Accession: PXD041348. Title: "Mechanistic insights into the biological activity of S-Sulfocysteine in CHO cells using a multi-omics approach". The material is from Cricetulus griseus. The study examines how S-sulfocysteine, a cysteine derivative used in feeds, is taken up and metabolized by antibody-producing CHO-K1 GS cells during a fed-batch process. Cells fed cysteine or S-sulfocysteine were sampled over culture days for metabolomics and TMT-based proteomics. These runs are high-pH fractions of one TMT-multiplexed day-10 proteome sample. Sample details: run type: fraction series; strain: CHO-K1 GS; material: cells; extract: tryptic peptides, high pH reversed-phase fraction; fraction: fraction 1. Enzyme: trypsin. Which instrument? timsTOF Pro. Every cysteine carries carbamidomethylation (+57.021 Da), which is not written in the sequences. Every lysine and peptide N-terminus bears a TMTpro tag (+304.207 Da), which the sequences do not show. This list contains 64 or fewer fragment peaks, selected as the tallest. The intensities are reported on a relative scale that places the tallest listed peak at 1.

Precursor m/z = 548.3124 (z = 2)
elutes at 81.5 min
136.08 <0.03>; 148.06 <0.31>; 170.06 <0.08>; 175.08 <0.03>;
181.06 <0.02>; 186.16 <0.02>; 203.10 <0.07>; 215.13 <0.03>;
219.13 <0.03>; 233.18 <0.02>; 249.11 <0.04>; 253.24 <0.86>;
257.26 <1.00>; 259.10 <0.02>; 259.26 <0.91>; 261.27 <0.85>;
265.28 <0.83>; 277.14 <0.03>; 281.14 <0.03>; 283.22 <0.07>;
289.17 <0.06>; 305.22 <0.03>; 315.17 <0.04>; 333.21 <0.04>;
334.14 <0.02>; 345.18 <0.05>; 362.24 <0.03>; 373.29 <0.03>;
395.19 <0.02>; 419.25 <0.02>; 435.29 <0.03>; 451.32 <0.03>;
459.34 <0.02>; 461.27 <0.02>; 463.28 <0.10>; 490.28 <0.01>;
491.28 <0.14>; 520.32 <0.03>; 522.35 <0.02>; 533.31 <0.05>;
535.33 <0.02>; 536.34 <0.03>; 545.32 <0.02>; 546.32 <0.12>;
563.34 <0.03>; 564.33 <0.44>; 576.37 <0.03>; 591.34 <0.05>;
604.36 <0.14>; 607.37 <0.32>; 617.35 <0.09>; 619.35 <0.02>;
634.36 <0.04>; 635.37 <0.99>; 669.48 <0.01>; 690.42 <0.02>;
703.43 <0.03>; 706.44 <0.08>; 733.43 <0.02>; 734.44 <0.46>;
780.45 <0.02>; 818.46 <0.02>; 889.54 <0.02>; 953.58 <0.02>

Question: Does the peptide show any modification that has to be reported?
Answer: No modifications to list.

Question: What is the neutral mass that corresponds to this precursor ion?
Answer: Multiplying (m/z − 1.00728) by 2 gives a neutral mass of 1094.610 Da.

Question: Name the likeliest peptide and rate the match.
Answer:
#1 GTTAVLTE [secure, 99%]

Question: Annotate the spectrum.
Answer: y1 = 148.06 | y2 = 249.11 | b1 = 362.24 | b2 = 463.28 | b3 = 564.33 | b4 = 635.37 | b5 = 734.44 | b3-H2O = 546.32 | b4-H2O = 617.35 | a2 = 435.29 | a3 = 536.34 | a4 = 607.37 | a5 = 706.44

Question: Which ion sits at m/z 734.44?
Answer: You are looking at b5 at m/z 734.44, which corresponds to the first 5 residues (GTTAV), charge 1+.